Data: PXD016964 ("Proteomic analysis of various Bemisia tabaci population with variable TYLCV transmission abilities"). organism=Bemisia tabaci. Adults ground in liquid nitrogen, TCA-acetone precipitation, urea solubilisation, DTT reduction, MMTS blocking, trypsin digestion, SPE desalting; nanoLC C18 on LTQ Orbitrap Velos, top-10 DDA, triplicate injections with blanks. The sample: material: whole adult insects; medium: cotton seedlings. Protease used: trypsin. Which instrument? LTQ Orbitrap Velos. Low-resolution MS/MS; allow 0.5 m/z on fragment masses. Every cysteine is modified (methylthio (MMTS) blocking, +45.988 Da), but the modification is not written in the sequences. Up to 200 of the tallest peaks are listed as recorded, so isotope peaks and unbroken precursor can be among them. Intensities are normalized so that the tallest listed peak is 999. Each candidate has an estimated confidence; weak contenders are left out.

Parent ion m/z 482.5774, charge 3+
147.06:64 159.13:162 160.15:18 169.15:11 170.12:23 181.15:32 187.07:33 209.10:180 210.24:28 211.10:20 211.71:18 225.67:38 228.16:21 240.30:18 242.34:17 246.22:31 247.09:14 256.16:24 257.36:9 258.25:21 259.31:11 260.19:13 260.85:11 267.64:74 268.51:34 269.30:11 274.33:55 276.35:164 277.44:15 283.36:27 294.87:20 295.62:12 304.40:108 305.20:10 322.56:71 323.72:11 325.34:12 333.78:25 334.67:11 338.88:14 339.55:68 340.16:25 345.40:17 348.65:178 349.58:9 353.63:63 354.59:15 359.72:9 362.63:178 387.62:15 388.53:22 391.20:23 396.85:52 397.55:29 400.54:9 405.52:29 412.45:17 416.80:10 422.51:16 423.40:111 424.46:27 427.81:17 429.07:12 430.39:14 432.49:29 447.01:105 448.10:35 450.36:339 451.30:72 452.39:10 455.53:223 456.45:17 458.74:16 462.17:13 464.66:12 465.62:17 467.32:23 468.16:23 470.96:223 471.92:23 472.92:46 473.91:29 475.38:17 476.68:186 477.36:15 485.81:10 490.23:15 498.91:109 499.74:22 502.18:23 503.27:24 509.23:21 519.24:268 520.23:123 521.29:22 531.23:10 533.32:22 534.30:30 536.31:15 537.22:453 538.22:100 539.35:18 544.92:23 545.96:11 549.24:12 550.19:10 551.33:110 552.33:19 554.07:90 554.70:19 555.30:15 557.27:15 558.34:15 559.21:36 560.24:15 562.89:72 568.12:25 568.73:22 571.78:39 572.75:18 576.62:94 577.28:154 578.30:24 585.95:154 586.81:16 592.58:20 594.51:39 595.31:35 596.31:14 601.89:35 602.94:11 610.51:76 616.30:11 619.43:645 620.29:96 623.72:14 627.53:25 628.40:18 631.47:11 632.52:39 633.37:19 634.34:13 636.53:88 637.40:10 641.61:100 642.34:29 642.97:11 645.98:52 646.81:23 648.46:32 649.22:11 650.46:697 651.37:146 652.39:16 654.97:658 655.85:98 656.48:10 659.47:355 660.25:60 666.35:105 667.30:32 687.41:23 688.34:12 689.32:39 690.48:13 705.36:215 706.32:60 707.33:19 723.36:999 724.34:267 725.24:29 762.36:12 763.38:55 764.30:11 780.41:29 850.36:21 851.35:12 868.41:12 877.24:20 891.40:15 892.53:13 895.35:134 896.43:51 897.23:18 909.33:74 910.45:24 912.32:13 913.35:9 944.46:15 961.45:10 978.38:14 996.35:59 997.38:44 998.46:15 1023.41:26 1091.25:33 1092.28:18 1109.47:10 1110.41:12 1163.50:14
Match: HALQSWGDKFEK (confidence 99%)
Error: +0.3 ppm | Cleavages seen: 9 of 11 | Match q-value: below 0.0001 | Protein match: EF-hand domain-containing protein (BEMITA_LOCUS13021, A0A9P0FA61) | Protein positions: 157-168 | Species: Bemisia tabaci | Precursor neutral mass: 1444.710 Da
Fragment assignments: 147.06: y_1 +K; 423.40: y_3 +FE; 551.33: y_4 +K; 666.35: y_5 +D; 909.33: y_7 +WG; 455.53: y_7++; 996.35: y_8 +S; 498.91: y_8++; 619.43: y_10++ +LQ; 654.97: y_11++ +A; 209.10: b_2 +HA; 450.36: b_4 +LQ; 537.22: b_5 +S; 780.41: b_7 +WG; 895.35: b_8 +D; 1023.41: b_9 +K; 585.95: b_10++ +F; 650.46: b_11++ +E; 533.32: y_4-H2O; 519.24: b_5-H2O; 181.15: a_2; 276.35: y_2 or y_4++; 362.63: y_6++ or b_6++; 705.36: b_6-H2O or y_6-H2O; 723.36: y_6 or b_6; 476.68: prec-H2O+++; 159.13: immonium W; 424.46: y_3 13C; 451.30: b_4 13C; 520.23: b_5-H2O 13C; 538.22: b_5 13C; 552.33: y_4 13C; 667.30: y_5 13C; 896.43: b_8 13C; 910.45: y_7 13C; 997.38: y_8 13C